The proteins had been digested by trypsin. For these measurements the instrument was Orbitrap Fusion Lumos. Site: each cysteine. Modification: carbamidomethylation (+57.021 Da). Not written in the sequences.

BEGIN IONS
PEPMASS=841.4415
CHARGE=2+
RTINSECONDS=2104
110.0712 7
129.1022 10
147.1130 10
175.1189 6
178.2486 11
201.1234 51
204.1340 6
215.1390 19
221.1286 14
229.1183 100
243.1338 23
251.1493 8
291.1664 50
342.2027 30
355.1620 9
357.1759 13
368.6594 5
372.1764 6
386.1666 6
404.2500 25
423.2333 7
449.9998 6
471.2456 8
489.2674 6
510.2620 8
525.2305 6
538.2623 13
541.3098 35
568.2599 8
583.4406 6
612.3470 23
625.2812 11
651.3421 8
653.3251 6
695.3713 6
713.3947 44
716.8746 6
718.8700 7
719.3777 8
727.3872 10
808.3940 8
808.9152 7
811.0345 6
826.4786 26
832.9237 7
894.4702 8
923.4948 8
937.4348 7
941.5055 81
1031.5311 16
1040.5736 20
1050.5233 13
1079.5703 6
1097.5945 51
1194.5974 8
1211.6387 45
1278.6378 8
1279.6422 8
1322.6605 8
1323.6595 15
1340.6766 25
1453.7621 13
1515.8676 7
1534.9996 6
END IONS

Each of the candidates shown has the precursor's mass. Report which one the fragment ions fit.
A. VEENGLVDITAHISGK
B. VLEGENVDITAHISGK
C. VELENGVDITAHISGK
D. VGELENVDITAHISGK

Answer: C, VELENGVDITAHISGK. Looking at matched b and y ions, we get 14 for A, 13 for B, 19 for C and 11 for D.

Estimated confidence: 99%
Ion assignments: 147.1130 [y1] | 204.1340 [y2] | 291.1664 [y3] | 404.2500 [y4] | 541.3098 [y5] | 612.3470 [y6] | 713.3947 [y7] | 826.4786 [y8] | 941.5055 [y9] | 1040.5736 [y10] | 1097.5945 [y11] | 1211.6387 [y12] | 1340.6766 [y13] | 1453.7621 [y14] | 727.3872 [y14++] | 229.1183 [b2] | 342.2027 [b3] | 471.2456 [b4] | 1278.6378 [b12] | 129.1022 [y1-H2O] | 923.4948 [y9-H2O] | 1322.6605 [y13-H2O] | 1323.6595 [y13-NH3] | 718.8700 [y14-NH3++] | 568.2599 [b5-NH3] | 625.2812 [b6-NH3] | 201.1234 [a2] | 832.9237 [precursor-NH3++] | 215.1390 [int. IT] | 243.1338 [int. EL] | 251.1493 [int. HI] | 357.1759 [int. LEN] | 372.1764 [int. ELE] | 386.1666 [int. NGVD] | 423.2333 [int. ITAH] | 110.0712 [immonium H] | 719.3777 [y14-NH3++ iso1] | 1279.6422 [b12 iso1]